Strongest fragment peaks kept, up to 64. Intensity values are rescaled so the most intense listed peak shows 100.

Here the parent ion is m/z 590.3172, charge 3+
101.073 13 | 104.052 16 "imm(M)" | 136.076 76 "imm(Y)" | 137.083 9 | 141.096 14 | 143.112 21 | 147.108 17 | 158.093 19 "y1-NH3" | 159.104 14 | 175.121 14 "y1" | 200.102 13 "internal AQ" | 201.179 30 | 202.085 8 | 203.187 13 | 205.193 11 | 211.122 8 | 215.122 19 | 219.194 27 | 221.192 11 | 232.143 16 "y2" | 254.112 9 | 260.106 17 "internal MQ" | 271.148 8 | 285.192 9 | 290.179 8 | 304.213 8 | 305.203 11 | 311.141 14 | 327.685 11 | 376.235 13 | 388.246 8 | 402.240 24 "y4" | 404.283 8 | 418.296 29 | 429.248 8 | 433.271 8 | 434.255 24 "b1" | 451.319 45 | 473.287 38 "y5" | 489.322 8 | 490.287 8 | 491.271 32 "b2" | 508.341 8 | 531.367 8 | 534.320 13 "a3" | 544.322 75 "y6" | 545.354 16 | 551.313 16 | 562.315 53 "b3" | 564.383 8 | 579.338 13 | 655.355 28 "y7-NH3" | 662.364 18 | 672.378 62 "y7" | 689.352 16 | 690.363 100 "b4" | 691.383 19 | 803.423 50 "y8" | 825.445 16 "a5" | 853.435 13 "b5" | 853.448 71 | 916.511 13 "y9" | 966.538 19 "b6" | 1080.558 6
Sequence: (itraq8)-EGAQYLMQAAGLGR (99%)
Molecular formula: C69[13C]7H125N22[15N]O23S | Mass error: +3.0 ppm | Explained intensity: 54% | Bond coverage: 12 of 13 | Organism: Homo sapiens

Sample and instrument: Organism(s): Homo sapiens. Experimental condition: strain: Calu-3; material: cells. The enzyme used for digestion was trypsin. Instrument = TripleTOF 5600.